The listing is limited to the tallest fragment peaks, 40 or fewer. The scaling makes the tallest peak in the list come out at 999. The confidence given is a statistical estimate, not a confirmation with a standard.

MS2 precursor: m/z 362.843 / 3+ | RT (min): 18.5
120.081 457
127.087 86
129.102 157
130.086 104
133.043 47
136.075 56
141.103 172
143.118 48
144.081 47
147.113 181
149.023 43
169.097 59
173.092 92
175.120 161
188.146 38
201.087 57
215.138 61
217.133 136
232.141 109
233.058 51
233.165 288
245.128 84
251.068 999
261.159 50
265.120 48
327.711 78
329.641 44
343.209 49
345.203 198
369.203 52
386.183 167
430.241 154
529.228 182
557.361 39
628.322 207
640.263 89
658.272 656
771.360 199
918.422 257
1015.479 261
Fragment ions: 120.081 is imm F, 133.043 is imm C(cam), 141.103 is a2, 169.097 is b2, 175.120 is y1, 217.133 is int PF-CO, 232.141 is y2, 233.165 is int FI-CO, 245.128 is int PF, 261.159 is int FI, 265.120 is y4²⁺, 329.641 is y5²⁺, 369.203 is y3, 386.183 is y6²⁺, 529.228 is y4, 640.263 is y5-H2O, 658.272 is y5, 771.360 is y6, 918.422 is y7, 1015.479 is y8
Plausible peptides:
1. APFIEC(+57.02)HGR	confident
Mods: carbamidomethylation on C6
Calculated monoisotopic mass: 1085.5076 Da
Share of listed intensity explained: 56%
Bond coverage: 8 of 8
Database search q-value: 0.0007
Cleavage: one end was not made by the enzyme
Stretches of unproven order: none

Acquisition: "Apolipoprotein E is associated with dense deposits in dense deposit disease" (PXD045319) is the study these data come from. Organism(s): Homo sapiens. The sample: material: laser-microdissected glomeruli (FFPE kidney biopsy). Proteins were digested with trypsin.